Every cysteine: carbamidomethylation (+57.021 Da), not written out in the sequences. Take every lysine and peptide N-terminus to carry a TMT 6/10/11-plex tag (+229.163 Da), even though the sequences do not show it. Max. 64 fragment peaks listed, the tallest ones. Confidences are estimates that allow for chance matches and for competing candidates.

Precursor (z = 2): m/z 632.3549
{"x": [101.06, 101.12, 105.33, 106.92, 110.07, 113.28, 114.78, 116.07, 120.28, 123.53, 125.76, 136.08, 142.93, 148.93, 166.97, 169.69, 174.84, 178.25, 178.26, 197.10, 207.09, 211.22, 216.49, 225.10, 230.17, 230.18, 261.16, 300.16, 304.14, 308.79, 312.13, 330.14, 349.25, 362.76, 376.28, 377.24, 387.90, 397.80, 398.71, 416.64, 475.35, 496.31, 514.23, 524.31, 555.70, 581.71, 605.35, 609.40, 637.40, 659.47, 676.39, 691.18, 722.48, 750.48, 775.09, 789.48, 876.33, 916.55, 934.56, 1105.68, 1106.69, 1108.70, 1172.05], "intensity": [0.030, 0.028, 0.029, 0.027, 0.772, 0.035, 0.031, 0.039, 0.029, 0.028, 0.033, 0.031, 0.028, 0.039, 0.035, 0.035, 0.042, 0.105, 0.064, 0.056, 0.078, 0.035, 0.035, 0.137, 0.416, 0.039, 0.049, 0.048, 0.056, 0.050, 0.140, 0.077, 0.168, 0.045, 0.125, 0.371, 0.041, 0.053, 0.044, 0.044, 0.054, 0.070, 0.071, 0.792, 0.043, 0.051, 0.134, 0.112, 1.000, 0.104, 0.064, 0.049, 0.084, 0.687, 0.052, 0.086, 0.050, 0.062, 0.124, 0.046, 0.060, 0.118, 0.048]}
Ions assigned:
y3: 330.14
y5: 514.23
b1: 377.24
b2: 524.31
b3: 637.40
b4: 750.48
b6: 934.56
y3-H2O: 312.13
b6-H2O: 916.55
a1: 349.25
a2: 496.31
a3: 609.40
a4: 722.48
internal-SH-CO: 197.10
internal-SH-H2O: 207.09
internal-SH: 225.10
internal-FL: 261.16
immonium H: 110.07
cleaved tag: 230.17
Proposed peptide: FFLIPSHSS
Probability correct: 0.95
Monoisotopic mass: 1262.6862 Da; Error: +7.1 ppm; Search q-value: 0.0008; Precursor neutral mass: 1262.695 Da

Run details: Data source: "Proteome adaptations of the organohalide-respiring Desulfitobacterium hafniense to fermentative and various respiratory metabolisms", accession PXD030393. Origin (species): Desulfitobacterium hafniense DCB-2. Digestion: trypsin. Run on Orbitrap Fusion Lumos, fragmented with HCD.